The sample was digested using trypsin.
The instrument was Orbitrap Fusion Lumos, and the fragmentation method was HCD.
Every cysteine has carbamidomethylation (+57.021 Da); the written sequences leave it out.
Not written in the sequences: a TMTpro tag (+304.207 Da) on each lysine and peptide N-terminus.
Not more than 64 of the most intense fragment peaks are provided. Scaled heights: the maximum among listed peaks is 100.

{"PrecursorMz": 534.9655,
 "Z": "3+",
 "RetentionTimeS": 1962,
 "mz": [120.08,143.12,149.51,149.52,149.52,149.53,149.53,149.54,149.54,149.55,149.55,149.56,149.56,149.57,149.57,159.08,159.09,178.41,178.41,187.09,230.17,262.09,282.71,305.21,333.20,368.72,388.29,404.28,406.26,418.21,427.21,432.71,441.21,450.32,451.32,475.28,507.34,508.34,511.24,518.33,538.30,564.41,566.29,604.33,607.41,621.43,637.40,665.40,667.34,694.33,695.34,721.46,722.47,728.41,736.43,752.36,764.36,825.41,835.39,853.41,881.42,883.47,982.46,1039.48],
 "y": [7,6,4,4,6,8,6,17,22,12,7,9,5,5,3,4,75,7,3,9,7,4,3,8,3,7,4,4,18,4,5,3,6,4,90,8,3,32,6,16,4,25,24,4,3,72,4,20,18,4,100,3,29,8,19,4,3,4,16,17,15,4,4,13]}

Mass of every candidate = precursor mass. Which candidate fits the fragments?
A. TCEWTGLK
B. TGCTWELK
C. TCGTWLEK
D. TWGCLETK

The peptide is TCEWTGLK (A). b and y ion matches: 11 for A, 5 for B, 3 for C and 2 for D.

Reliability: very high
Ions assigned: y1 at 451.32, y2 at 564.41, y2^2+ at 282.71, y3 at 621.43, y4 at 722.47, b1 at 406.26, b2 at 566.29, b3 at 695.34, b4 at 881.42, b5 at 982.46, b6 at 1039.48, a2 at 538.30, a3 at 667.34, int TG at 159.08, immonium W at 159.09, intact tag at 305.21